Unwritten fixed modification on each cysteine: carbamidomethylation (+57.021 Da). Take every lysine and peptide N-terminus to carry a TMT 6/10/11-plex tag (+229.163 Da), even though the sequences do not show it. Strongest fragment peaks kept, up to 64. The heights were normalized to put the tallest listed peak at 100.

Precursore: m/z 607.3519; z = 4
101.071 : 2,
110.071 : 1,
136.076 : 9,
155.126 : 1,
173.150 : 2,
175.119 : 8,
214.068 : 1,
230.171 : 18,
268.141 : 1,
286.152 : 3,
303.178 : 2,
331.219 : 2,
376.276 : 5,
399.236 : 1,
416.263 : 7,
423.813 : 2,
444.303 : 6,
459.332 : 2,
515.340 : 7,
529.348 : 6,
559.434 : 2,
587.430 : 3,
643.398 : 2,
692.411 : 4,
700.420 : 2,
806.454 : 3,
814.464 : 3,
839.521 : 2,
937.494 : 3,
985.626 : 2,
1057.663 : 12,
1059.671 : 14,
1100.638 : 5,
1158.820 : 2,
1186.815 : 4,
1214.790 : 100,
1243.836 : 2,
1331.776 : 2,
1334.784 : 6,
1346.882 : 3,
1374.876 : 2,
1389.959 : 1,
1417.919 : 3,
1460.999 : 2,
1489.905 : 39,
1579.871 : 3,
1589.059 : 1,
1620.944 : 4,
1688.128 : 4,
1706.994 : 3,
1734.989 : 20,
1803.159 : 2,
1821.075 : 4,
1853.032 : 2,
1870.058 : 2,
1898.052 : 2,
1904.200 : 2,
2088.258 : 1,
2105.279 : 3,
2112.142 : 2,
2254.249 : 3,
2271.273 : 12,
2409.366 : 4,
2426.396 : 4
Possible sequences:
* KIKEGMDMNYIIQR	very high
Modified residues: only the fixed ones
Precursor mass error: -0.4 ppm
Organism: Homo sapiens
Observed mass: 2425.378 Da
Interpreted peaks: 101.071 Q immonium, 136.076 Y immonium, 175.119 y1, 230.171 tag ion, 286.152 y2-NH3, 303.178 y2, 399.236 y3-NH3, 416.263 y3, 529.348 y4, 559.434 a1, 587.430 b1, 692.411 y5, 806.454 y6, 937.494 y7, 1158.820 a4, 1186.815 b4, 1243.836 b5, 1346.882 a6, 1374.876 b6, 1489.905 b7, 1620.944 b8, 1706.994 a9, 1734.989 b9, 1870.058 a10, 1898.052 b10, 2426.396 prec

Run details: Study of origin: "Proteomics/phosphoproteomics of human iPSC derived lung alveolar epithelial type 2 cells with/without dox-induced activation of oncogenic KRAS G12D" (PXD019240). The biological material was derived from Homo sapiens. Sample details: strain: iPSC line with NKX2-1 GFP and SFTPC tdTomato reporters; material: iPSC-derived alveolar epithelial type 2 cells; genotype: doxycycline-inducible KRAS G12D in AAVS1; extract: whole proteome; tmt mix: doxycycline vs vehicle. The proteins were cleaved with trypsin. The spectra were recorded on Q Exactive HF-X. Multiply charged fragments may be listed at their singly charged m/z, since the data were charge-deconvoluted.